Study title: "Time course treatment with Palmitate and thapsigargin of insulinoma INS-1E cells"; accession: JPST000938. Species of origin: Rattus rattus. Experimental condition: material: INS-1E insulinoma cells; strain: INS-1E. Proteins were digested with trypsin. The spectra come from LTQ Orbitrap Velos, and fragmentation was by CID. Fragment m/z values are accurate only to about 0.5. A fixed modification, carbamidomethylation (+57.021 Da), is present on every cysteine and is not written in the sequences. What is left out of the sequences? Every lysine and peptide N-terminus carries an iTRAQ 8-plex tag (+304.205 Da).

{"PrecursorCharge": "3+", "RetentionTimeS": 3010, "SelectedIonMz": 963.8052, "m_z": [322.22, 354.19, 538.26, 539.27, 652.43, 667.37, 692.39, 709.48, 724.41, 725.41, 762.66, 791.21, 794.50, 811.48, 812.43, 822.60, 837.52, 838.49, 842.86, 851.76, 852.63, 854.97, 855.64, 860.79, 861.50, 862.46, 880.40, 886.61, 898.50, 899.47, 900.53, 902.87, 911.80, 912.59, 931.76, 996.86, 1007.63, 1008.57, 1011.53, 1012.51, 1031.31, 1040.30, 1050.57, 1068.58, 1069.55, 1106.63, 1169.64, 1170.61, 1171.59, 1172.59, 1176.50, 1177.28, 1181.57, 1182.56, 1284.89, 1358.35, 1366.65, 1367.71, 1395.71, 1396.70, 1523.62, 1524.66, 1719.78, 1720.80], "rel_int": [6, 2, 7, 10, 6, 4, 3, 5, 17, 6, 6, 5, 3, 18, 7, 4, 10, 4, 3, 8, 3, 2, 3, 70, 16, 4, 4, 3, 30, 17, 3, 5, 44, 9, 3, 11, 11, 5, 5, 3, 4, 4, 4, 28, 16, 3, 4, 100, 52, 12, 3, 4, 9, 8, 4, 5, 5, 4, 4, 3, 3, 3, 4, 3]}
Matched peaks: 322.22 -> y2, 538.26 -> y4, 667.37 -> y5, 724.41 -> y6, 811.48 -> y7, 898.50 -> y8, 1011.53 -> y9, 1068.58 -> y10, 1181.57 -> y11, 1366.65 -> y13, 1719.78 -> y16, 860.79 -> y16^2, 837.52 -> b5, 1007.63 -> b7, 1170.61 -> b8, 1395.71 -> b10, 791.21 -> b12^2, 854.97 -> b13^2, 911.80 -> b14^2, 996.86 -> b16^2, 1040.30 -> b17^2, 1284.89 -> b22^2, 1358.35 -> b23^2, 794.50 -> y7-NH3, 880.40 -> y8-H2O, 1050.57 -> y10-H2O, 851.76 -> y16-H2O^2, 725.41 -> y6 13C, 812.43 -> y7 13C, 838.49 -> b5 13C, 899.47 -> y8 13C, 1008.57 -> b7 13C, 1012.51 -> y9 13C, 1069.55 -> y10 13C, 1171.59 -> b8 13C, 1182.56 -> y11 13C, 1367.71 -> y13 13C, 1396.70 -> b10 13C, 1720.80 -> y16 13C
Match: VM[Oxidation]GNDLGYPQQGQLGLSSGETDFR
Certainty: 99%
PTMs: oxidation on M2
Molecular formula: C116[13C]7H193N34[15N]O43S
Theoretical neutral mass: 2888.3917 Da
Mass error: +0.7 ppm
Intensity explained: 82%
Bond coverage: 16 of 23